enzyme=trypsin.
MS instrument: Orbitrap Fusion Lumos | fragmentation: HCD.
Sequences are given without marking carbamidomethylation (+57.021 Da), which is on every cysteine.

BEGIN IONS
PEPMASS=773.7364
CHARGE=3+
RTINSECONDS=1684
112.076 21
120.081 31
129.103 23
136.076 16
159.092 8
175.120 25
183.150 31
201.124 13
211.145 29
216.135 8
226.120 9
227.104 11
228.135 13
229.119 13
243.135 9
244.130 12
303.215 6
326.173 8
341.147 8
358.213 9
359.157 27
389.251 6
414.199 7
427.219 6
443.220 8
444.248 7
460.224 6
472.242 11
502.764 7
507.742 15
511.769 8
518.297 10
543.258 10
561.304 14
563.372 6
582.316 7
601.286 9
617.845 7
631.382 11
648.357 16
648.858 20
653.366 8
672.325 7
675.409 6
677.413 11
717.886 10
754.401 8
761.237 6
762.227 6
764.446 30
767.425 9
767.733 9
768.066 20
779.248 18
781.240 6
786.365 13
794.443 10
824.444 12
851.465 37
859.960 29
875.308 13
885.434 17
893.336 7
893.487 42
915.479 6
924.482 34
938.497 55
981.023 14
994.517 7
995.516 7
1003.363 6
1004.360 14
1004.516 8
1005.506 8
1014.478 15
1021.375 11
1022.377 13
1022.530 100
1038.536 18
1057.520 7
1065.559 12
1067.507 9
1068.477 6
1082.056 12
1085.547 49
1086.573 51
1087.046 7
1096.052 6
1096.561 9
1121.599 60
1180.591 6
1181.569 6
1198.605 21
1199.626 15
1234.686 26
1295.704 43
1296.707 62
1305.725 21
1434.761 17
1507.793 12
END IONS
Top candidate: KS[+27.9949]DLEANVEALVEESNFLKR
Assignment confidence: moderate
Other contenders: [+27.9949]-KSDLEANVEALVEESNFLKR - very low
Too few site-determining ions to place the modification firmly.
Interpreted peaks (first sequence):
  120.08 immonium F
  175.12 y1+
  201.12 DL-CO internal
  216.14 a2+
  226.12 b2-H2O+
  227.10 b2-NH3+
  229.12 DL internal
  243.14 LE internal
  244.13 b2+
  303.22 y2+
  341.15 b3-H2O+
  359.16 b3+
  414.20 EANV internal
  443.22 b8++
  444.25 a4+
  472.24 b4+
  502.76 y8-H2O++
  507.74 b9++
  511.77 y8++
  543.26 b10++
  561.30 y9++
  563.37 y4+
  601.29 b5+
  617.85 y10++
  653.37 y11++
  672.33 b6+
  677.41 y5+
  717.89 y12++
  764.45 y6+
  767.43 y13++
  767.73 precursor-H2O+++
  768.07 precursor-NH3+++
  786.37 b7+
  824.44 y14++
  859.96 y15++
  885.43 b8+
  893.49 y7+
  915.48 y16-H2O++
  924.48 y16++
  981.02 y17++
  1004.52 y8-H2O+
  1005.51 y8-NH3+
  1014.48 b9+
  1022.53 y8+
  1038.54 y18++
  1067.51 b10-H2O+
  1087.05 y19-H2O++
  1096.05 y19++
  1096.56 y19++ isotope
  1121.60 y9+
  1180.59 b11-H2O+
  1181.57 b11-NH3+
  1198.61 b11+
  1234.69 y10+
  1305.73 y11+
  1434.76 y12+